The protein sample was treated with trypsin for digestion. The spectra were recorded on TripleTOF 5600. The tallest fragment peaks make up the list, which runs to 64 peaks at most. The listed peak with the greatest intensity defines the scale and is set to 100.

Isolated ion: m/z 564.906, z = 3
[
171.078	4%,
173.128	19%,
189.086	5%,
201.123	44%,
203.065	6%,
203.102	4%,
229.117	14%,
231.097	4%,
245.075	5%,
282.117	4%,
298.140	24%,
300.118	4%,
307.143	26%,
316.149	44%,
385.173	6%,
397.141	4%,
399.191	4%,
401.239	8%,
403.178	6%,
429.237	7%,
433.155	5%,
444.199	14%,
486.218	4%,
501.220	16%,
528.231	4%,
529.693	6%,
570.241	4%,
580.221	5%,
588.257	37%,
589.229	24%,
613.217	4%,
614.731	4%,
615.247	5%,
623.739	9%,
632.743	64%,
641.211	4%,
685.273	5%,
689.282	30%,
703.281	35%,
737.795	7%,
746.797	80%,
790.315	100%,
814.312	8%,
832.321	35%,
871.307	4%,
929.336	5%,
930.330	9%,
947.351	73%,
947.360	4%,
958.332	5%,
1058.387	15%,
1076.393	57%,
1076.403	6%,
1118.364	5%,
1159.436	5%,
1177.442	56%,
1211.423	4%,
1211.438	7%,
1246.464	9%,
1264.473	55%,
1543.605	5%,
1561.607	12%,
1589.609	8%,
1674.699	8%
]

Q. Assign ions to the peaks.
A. 171.08 ST-H2O internal, 173.13 a(2), 189.09 ST internal, 201.12 b(2), 203.07 SD internal, 203.10 TE-CO internal, 229.12 DL internal, 231.10 TE internal, 245.08 ED internal, 282.12 SGH internal, 298.14 b(3)-H2O, 307.14 y(2), 316.15 b(3), 401.24 a(4), 429.24 b(4), 433.16 STED internal, 444.20 y(3), 501.22 y(4), 529.69 y(9)-H2O++, 570.24 y(5)-H2O, 580.22 y(10)-H2O++, 588.26 y(5), 589.23 y(10)++, 623.74 y(11)-H2O++, 632.74 y(11)++, 685.27 y(6)-H2O, 689.28 y(12)++, 703.28 y(6), 737.80 y(13)-H2O++, 746.80 y(13)++, 790.32 y(14)++, 814.31 y(7)-H2O, 832.32 y(7), 929.34 y(8)-H2O, 930.33 y(8)-NH3, 947.35 y(8), 1058.39 y(9)-H2O, 1076.39 y(9), 1159.44 y(10)-H2O, 1177.44 y(10), 1246.46 y(11)-H2O, 1264.47 y(11), 1561.61 y(14)-H2O

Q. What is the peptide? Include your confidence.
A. LSDLSTEDEDSGHC(+57.02)K - 99%

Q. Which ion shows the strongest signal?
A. The ion y(14)++ accounts for m/z 790.315: the last 14 residues (SDLSTEDEDSGHCK), charge 2+.

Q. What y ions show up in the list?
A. y2, y3, y4, y5, y6, y7, y8, y9, y10, y11, y12, y13 and y14.